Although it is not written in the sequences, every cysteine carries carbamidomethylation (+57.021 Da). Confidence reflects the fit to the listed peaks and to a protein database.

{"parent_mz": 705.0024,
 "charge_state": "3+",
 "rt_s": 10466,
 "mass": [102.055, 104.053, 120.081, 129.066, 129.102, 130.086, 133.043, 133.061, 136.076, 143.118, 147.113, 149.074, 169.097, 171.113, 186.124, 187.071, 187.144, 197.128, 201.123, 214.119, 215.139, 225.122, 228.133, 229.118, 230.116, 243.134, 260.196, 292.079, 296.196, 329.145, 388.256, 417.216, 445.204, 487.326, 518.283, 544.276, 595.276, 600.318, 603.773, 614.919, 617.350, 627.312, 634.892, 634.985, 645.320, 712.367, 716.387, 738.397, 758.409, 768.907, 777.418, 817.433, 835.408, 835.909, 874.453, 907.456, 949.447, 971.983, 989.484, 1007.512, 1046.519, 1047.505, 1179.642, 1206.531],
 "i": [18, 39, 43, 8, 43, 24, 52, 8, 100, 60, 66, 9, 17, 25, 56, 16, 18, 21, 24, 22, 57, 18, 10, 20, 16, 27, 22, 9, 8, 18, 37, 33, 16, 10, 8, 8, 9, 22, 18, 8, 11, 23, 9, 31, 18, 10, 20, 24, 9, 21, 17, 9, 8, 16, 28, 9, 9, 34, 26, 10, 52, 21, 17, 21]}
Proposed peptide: ELGYVTLMCGDGTNDVGALK
Certainty: near certain
Close rivals: nothing close
Modifications: only the fixed ones; Formula: C89H145N23O32S2; Monoisotopic mass: 2111.9867 Da; Cleavages seen: 11 of 19; Source protein: Endoplasmic reticulum transmembrane helix translocase (ATP13A1, Q9HD20); Position in protein: 854-873; Species: Homo sapiens; Neutral mass: 2111.985 Da
Peaks accounted for: 147.113 -> y1; 260.196 -> y2; 388.256 -> y4; 487.326 -> y5; 716.387 -> y7; 817.433 -> y8; 874.453 -> y9; 989.484 -> y10; 1046.519 -> y11; 1206.531 -> y12; 603.773 -> y12^2; 243.134 -> b2; 907.456 -> b8; 129.102 -> y1-H2O; 130.086 -> y1-NH3; 225.122 -> b2-H2O; 445.204 -> b4-H2O; 544.276 -> b5-H2O; 645.320 -> b6-H2O; 758.409 -> b7-H2O; 102.055 -> a1; 215.139 -> a2; 129.066 -> internal-GA; 143.118 -> internal-LG-CO; 171.113 -> internal-LG; 201.123 -> internal-VT; 228.133 -> internal-VGA; 292.079 -> internal-MC; 329.145 -> internal-NDV; 104.053 -> imm. M; 133.043 -> imm. C(cam); 136.076 -> imm. Y

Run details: The biological source of the sample is Homo sapiens. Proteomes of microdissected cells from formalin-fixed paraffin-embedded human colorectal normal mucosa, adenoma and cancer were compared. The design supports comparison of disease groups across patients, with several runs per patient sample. Sample conditions: material: colorectal tissue, microdissected cells (FFPE); clinical group: cancer. The proteins underwent trypsin digestion. Peptides were fragmented with HCD.